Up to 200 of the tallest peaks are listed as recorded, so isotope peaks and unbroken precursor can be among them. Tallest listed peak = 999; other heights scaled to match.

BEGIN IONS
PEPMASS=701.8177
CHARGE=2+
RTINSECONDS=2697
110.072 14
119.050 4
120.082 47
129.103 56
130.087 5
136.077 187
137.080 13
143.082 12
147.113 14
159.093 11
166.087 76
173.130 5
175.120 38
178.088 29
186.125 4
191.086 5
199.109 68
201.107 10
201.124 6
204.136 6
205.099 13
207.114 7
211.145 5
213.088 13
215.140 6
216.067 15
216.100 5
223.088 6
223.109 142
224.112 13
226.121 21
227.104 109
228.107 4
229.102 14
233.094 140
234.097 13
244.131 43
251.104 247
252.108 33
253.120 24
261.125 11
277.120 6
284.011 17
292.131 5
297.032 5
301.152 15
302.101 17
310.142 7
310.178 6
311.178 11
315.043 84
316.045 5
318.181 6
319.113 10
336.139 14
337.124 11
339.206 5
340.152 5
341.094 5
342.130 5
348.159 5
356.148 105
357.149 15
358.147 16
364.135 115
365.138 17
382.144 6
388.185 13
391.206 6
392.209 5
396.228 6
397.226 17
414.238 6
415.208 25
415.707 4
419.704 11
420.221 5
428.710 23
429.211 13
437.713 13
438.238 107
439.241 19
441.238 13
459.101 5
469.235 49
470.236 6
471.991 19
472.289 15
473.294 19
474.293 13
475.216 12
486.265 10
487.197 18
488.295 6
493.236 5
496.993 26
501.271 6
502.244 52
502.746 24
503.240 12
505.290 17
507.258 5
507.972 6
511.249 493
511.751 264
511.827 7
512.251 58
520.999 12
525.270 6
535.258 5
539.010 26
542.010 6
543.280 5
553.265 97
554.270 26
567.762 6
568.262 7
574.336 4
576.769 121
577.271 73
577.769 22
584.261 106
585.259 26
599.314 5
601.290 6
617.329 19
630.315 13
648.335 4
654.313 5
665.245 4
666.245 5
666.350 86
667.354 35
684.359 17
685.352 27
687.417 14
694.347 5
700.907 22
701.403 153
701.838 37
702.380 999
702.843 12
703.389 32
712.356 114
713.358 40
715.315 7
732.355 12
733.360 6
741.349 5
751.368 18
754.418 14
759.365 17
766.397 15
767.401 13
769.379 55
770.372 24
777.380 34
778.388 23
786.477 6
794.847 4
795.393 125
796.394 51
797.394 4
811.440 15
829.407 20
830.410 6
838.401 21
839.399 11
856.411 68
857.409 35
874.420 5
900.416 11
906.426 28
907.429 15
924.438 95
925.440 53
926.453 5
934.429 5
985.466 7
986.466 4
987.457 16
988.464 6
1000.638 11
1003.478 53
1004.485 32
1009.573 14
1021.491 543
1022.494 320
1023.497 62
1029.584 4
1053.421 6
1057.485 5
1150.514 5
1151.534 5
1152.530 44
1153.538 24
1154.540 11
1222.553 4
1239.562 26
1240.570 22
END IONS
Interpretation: YSMPEELDKGSF 99%
Formula: C62H91N13O22S; Mass error: +6.1 ppm; Matched intensity: 64%; Bond coverage: 11 of 11; From protein: Protocadherin gamma-A5 (PCDHGA5, Q9Y5G8); Species: Homo sapiens; Neutral mass: 1401.621 Da; Stretches of unproven order: none
Peak labels: 120.082 -> imm F, 136.077 -> imm Y, 137.080 -> imm Y iso1, 166.087 -> y1, 186.125 -> KG internal, 199.109 -> PE-CO internal, 201.107 -> MP-CO internal, 223.109 -> a2, 224.112 -> a2 iso1, 227.104 -> PE internal, 228.107 -> PE internal iso1, 229.102 -> MP internal, 233.094 -> b2-H2O, 234.097 -> b2-H2O iso1, 244.131 -> DK internal, 251.104 -> b2, 252.108 -> b2 iso1, 253.120 -> y2, 292.131 -> y3-H2O, 301.152 -> DKG internal, 310.142 -> y3, 356.148 -> PEE internal, 357.149 -> PEE internal iso1, 358.147 -> MPE internal, 364.135 -> b3-H2O, 365.138 -> b3-H2O iso1, 382.144 -> b3, 388.185 -> DKGS internal, 414.238 -> LDKG internal, 438.238 -> y4, 439.241 -> y4 iso1, 469.235 -> PEEL internal, 470.236 -> PEEL internal iso1, 502.244 -> y9-H2O 2+, 502.746 -> y9-H2O 2+ iso1, 511.249 -> y9 2+, 511.751 -> y9 2+ iso1, 512.251 -> y9 2+ iso2, 535.258 -> y5-H2O, 553.265 -> y5, 554.270 -> y5 iso1, 567.762 -> y10-H2O 2+, 568.262 -> y10-NH3 2+, 576.769 -> y10 2+, 577.271 -> y10 2+ iso1, 577.769 -> y10 2+ iso2, 584.261 -> PEELD internal, 585.259 -> PEELD internal iso1, 648.335 -> y6-H2O, 666.350 -> y6, 667.354 -> y6 iso1, 712.356 -> PEELDK internal, 713.358 -> PEELDK internal iso1, 777.380 -> y7-H2O, 778.388 -> y7-H2O iso1, 795.393 -> y7, 796.394 -> y7 iso1, 797.394 -> y7 iso2, 906.426 -> y8-H2O, 907.429 -> y8-H2O iso1, 924.438 -> y8, 925.440 -> y8 iso1, 1003.478 -> y9-H2O, 1004.485 -> y9-H2O iso1, 1021.491 -> y9, 1022.494 -> y9 iso1, 1023.497 -> y9 iso2, 1150.514 -> b10, 1152.530 -> y10, 1153.538 -> y10 iso1, 1154.540 -> y10 iso2, 1239.562 -> y11, 1240.570 -> y11 iso1

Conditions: The sample was obtained from Homo sapiens. The peptide ions were fragmented by HCD.